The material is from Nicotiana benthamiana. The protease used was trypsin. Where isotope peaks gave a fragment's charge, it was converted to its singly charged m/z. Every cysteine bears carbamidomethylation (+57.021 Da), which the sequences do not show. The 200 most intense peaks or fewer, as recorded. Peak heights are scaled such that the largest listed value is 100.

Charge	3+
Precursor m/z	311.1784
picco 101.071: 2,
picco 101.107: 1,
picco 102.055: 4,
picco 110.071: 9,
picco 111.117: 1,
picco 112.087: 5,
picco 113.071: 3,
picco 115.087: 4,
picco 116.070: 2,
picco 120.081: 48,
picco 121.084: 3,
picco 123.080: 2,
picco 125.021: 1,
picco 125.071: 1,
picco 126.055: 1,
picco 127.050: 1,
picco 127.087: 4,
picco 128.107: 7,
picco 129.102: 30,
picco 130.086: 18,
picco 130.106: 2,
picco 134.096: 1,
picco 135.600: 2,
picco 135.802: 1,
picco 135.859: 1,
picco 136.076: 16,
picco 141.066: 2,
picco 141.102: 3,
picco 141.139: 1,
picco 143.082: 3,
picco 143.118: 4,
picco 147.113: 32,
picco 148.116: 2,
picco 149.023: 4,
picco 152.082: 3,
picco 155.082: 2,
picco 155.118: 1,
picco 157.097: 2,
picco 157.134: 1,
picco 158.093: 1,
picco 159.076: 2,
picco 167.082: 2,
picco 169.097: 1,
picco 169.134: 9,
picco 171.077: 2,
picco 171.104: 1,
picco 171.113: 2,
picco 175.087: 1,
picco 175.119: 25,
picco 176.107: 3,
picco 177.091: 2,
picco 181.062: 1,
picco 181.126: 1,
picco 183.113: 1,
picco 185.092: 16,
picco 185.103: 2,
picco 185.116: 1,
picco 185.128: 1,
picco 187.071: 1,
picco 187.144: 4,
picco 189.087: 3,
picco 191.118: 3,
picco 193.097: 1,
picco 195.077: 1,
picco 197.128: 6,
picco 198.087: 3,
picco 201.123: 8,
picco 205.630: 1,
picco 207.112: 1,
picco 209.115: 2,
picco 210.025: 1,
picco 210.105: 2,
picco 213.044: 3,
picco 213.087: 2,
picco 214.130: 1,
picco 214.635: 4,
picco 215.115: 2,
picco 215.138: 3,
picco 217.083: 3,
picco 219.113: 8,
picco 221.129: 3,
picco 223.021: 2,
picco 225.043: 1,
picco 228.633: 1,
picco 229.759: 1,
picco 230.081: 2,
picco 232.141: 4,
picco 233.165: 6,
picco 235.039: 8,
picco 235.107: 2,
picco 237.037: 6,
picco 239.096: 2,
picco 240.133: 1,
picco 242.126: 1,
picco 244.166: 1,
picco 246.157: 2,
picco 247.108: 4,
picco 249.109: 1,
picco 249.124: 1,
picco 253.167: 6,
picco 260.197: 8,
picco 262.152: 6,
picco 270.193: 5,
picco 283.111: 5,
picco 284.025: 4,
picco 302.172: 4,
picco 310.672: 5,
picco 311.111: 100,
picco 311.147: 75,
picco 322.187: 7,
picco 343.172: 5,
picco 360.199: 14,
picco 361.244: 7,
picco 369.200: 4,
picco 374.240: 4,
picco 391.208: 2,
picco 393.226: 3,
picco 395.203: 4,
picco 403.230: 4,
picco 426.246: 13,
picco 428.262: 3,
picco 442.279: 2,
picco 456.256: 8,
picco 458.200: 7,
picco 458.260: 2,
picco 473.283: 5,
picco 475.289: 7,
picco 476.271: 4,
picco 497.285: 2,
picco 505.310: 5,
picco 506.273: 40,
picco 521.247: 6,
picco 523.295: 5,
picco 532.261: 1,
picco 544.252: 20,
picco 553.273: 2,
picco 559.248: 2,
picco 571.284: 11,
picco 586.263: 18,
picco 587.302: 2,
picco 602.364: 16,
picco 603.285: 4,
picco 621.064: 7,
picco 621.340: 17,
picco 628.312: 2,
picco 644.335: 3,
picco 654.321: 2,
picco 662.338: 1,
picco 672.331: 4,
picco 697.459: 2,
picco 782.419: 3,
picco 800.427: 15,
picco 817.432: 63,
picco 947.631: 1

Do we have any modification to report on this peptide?
Negative.

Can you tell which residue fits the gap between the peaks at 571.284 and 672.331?
They sit 101.047 apart, and that matches threonine (T) (residue mass 101.048).

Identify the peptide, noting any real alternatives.
IRGEDTLK, 0.98

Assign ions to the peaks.
mz,ion
147.113,y1
260.197,y2
361.244,y3
181.126,y3++
476.271,y4
662.338,y6
270.193,b2
135.600,b2++
456.256,b4
228.633,b4++
571.284,b5
672.331,b6
129.102,y1-H2O
130.086,y1-NH3
458.260,y4-H2O
587.302,y5-H2O
800.427,y7-H2O
253.167,b2-NH3
127.087,b2-NH3++
553.273,b5-H2O
654.321,b6-H2O
428.262,a4
644.335,a6
101.107,K immonium
102.055,E immonium
112.087,R-NH3 immonium
130.106,y1-H2O M+1
148.116,y1 M+1